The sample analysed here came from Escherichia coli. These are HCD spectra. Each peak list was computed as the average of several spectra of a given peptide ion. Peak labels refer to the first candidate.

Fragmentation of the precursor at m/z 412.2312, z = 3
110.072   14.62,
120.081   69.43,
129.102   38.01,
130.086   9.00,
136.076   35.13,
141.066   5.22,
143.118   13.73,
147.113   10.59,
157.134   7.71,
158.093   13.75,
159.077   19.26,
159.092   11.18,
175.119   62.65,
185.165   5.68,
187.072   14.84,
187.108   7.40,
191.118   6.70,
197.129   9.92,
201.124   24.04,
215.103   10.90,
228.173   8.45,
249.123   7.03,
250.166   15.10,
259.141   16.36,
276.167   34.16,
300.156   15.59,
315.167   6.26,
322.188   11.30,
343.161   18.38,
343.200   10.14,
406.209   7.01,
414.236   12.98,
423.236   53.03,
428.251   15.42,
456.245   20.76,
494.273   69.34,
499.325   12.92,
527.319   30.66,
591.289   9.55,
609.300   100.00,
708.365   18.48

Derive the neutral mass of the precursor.
The expression (m/z − 1.00728) × 3 evaluates to 1233.672 Da.

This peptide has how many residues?
11 residues.

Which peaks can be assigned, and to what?
175.119: y1 +R | 276.167: y2 +T | 423.236: y3 +F | 494.273: y4 +A | 609.300: y5 +D | 708.365: y6 +V | 228.173: b2 +VK | 343.200: b3 +D | 414.236: b4 +A | 527.319: b5 +I | 158.093: y1-NH3 | 259.141: y2-NH3 | 406.209: y3-NH3 | 591.289: y5-H2O | 499.325: a5 | 159.077: internal DA-CO | 187.072: internal DA | 187.108: internal VD-CO | 215.103: internal VD | 249.123: internal FT | 300.156: internal DAI | 315.167: internal KDA | 428.251: internal KDAI | 120.081: immonium F

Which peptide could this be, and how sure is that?
VKDAIVDAFTR [0.98]

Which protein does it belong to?
Ribosomal RNA large subunit methyltransferase K/L (rlmL, P75864), residues 112 to 122.